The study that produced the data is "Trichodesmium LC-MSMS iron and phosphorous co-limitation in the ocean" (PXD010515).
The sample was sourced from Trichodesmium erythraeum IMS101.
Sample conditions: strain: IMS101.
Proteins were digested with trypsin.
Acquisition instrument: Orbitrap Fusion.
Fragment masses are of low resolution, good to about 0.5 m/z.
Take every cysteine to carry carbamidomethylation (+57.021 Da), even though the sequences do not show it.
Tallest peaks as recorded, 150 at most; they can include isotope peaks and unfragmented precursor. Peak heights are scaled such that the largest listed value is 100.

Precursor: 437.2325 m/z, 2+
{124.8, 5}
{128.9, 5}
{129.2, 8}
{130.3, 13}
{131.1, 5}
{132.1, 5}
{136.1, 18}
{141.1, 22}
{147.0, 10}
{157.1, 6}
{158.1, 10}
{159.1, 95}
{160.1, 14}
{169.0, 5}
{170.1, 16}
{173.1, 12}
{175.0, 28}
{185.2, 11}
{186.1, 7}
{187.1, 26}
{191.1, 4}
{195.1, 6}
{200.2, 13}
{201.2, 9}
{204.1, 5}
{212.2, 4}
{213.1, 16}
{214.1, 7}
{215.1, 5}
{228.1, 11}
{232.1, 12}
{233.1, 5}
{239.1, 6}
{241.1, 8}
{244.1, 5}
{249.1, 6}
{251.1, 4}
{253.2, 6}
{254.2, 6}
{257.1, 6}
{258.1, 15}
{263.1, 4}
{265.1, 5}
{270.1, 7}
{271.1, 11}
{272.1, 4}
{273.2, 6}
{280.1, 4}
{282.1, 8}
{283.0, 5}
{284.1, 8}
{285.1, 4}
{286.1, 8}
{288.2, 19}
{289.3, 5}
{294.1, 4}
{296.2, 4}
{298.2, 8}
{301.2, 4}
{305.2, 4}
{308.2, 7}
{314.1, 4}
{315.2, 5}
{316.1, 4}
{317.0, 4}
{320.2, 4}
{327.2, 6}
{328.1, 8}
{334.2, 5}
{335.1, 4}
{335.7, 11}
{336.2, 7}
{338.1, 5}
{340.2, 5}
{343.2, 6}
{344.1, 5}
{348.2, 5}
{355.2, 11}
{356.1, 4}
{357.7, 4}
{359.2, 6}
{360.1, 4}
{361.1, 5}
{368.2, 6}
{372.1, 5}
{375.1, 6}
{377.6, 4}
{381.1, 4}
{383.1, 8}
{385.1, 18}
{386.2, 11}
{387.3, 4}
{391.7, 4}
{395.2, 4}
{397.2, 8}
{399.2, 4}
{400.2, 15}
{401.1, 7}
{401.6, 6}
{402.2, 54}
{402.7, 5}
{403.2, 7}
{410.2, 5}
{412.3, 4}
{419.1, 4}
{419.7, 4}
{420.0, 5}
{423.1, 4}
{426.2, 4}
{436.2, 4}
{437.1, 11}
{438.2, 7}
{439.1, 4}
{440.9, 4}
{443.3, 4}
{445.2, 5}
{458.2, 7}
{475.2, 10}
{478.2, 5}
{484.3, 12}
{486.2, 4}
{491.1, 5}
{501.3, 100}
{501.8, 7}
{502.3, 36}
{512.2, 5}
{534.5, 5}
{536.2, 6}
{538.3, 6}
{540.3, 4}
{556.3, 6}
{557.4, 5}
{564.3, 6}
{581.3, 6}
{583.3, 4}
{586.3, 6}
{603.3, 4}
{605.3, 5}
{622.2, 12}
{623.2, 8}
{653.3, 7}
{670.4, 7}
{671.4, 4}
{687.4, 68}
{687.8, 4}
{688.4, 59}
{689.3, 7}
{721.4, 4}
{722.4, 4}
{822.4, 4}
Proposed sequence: GEWVNIR (prob. 99%)
Mods: none; Formula: C39H60N12O11; Monoisotopic mass: 872.4505 Da; Error: -0.0 ppm; Intensity explained: 23%; Bonds covered: 5 of 6; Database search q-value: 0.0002; Residues the ladder does not order: G1-E2
Interpreted peaks: 501.3 y4, 687.4 y5, 402.2 y3, 175.0 y1, 187.1 b2, 288.2 y2, 271.1 y2-NH3, 355.2 b3-H2O, 586.3 b5, 169.0 b2-H2O